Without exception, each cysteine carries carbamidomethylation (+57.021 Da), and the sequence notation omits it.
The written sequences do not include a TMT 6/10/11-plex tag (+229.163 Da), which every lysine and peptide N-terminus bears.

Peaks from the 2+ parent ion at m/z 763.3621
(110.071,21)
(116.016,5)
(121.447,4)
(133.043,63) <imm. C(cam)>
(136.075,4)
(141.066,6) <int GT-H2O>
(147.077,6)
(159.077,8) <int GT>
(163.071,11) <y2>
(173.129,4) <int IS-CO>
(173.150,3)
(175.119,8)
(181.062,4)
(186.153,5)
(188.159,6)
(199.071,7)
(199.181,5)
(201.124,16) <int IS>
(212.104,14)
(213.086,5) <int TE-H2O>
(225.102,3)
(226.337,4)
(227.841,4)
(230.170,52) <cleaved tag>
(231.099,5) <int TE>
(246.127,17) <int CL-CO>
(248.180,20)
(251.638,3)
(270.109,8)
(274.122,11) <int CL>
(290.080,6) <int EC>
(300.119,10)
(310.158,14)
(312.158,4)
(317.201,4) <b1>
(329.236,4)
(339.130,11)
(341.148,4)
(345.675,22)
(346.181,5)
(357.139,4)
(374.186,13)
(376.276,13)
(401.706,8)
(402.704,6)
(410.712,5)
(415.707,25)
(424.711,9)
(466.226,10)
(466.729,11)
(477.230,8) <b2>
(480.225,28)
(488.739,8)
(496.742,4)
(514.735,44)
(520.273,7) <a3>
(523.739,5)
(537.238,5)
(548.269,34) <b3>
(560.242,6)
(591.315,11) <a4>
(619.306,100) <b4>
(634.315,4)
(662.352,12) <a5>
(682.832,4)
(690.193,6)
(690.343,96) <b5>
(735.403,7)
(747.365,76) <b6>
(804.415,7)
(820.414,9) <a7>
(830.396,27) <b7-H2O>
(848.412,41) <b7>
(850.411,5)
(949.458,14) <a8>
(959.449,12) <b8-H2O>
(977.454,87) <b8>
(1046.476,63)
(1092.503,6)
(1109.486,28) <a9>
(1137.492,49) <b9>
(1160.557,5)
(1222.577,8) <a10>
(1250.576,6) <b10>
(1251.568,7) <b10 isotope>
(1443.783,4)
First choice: SCAAAGTECLISG (prob. 99%)
Mods: only the fixed ones | Calculated monoisotopic mass: 1524.7115 Da | Error: -1.2 ppm | Intensity explained: 62% | Protein: Trypsin (P00761) | Protein's organism: Sus scrofa | Precursor neutral mass: 1524.710 Da | Order not shown by the fragments: S12-G13

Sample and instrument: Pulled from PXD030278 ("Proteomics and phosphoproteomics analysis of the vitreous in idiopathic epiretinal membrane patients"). Species of origin: Homo sapiens. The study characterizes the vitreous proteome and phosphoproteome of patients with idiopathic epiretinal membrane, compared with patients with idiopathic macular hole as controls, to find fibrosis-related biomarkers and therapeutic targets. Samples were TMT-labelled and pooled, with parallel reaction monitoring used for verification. Sample details: material: vitreous humor. The sample was digested using trypsin. Instrument: Orbitrap Exploris 480; fragmentation: HCD.